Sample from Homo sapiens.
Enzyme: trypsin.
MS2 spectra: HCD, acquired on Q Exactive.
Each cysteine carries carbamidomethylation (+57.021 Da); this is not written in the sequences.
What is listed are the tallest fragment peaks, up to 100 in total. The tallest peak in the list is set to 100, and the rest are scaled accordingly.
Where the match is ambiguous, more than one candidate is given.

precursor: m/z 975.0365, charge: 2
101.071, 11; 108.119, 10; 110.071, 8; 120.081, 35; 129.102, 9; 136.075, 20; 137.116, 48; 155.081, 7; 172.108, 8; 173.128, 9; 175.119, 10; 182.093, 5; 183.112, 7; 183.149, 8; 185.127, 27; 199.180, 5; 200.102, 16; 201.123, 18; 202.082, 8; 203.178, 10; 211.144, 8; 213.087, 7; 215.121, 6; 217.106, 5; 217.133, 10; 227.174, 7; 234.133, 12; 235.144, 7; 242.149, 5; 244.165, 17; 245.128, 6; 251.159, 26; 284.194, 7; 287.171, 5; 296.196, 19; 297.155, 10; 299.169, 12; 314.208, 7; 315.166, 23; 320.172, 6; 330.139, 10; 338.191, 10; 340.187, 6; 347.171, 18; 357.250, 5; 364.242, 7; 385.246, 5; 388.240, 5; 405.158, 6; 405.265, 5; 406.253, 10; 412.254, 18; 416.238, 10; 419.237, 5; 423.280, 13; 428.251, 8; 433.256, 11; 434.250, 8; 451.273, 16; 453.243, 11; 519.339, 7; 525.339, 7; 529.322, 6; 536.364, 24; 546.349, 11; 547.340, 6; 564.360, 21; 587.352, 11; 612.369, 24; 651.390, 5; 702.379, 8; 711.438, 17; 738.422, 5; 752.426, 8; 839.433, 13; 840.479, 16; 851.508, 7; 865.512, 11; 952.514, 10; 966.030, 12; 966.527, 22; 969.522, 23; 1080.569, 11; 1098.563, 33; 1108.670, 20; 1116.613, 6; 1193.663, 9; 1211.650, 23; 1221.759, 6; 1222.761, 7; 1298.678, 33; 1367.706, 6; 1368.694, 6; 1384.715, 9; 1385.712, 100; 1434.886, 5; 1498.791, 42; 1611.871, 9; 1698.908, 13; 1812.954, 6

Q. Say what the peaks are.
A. SL-CO internal (173.128); SL-H2O internal (183.112); y1 (185.127); LI-CO internal (199.180); SL internal (201.123); NS internal (202.082); LI internal (227.174); b2-NH3 (234.133); b2 (251.159); SLI-H2O internal (296.196); NSL-H2O internal (297.155); y2 (299.169); SLI internal (314.208); NSL internal (315.166); b3 (338.191); y3 (412.254); a4 (423.280); NSLI internal (428.251); b4-NH3 (434.250); b4 (451.273); y4 (525.339); a5 (536.364); b5-H2O (546.349); b5 (564.360); y5 (612.369); b6 (651.390); y6 (711.438); b7 (738.422); y7 (840.479); b8 (851.508); parent-H2O 2+ (966.030); parent-NH3 2+ (966.527); y8 (969.522); y9 (1098.563); y10 (1211.650); y11 (1298.678); y12-H2O (1367.706); y12-NH3 (1368.694); y12 (1385.712); y13 (1498.791); y14 (1611.871); y15 (1698.908); y16 (1812.954)

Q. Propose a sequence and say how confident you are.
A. K[+8.0142]NSLISSLEEEVSILNR[+10.0083], 99%